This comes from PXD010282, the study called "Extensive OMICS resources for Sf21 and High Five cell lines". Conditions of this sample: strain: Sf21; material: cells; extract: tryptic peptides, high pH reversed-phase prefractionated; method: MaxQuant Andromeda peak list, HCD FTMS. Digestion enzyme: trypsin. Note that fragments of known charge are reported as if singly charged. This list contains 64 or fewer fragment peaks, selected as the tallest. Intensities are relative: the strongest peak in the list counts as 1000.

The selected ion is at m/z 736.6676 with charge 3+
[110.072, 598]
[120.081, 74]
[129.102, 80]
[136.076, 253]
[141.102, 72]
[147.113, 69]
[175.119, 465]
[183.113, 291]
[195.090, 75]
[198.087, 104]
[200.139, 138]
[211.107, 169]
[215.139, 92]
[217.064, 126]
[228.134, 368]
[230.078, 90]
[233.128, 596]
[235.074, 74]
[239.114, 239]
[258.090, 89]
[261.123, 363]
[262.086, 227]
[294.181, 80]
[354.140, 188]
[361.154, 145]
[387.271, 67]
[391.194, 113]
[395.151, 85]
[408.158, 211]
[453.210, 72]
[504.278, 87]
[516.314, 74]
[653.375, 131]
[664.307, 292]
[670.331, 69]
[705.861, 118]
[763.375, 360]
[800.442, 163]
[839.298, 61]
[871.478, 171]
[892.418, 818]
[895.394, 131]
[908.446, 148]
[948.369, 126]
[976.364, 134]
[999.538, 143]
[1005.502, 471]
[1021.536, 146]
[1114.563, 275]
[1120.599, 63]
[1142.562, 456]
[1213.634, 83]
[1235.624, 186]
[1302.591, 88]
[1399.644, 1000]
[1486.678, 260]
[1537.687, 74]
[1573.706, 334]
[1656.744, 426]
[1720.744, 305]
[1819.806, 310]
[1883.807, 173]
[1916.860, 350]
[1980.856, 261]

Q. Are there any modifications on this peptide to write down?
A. Yes. Modification entry: oxidation on M5, carbamidomethylation on C9 and carbamidomethylation on C14.

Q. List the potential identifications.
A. INPYM(ox)SSPC(cam)HIEVC(cam)LSER
Certainty: confident, 99%

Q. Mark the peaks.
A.
* 175.119 = y1+
* 391.194 = y3+
* 504.278 = y4+
* 664.307 = y5+
* 763.375 = y6+
* 892.418 = y7+
* 1005.502 = y8+
* 1142.562 = y9+
* 1302.591 = y10+
* 1399.644 = y11+
* 1486.678 = y12+
* 1573.706 = y13+
* 1720.744 = y14+
* 1883.807 = y15+
* 1980.856 = y16+
* 228.134 = b2+
* 1656.744 = y14-CH4SO+
* 1819.806 = y15-CH4SO+
* 1916.860 = y16-CH4SO+
* 211.107 = b2-NH3+
* 200.139 = a2+
* 217.064 = int(M(ox)S-H2O)
* 233.128 = int(PY-CO)
* 235.074 = int(M(ox)S)
* 258.090 = int(PC(cam))
* 261.123 = int(PY)
* 361.154 = int(C(cam)LS)
* 395.151 = int(PC(cam)H)
* 408.158 = int(PYM(ox))
* 110.072 = imm. H
* 136.076 = imm. Y

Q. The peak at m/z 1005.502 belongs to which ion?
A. m/z 1005.502 is labelled y8+, which refers to the last 8 residues (IEVCLSER), charge 1+.

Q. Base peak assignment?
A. The peak at m/z 1399.644 is assigned to y11+, which represents the last 11 residues (PCHIEVCLSER), charge 1+.

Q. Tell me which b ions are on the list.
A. b2.

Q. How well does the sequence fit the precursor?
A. The error is 0.0 ppm relative to the theoretical m/z of 736.6676.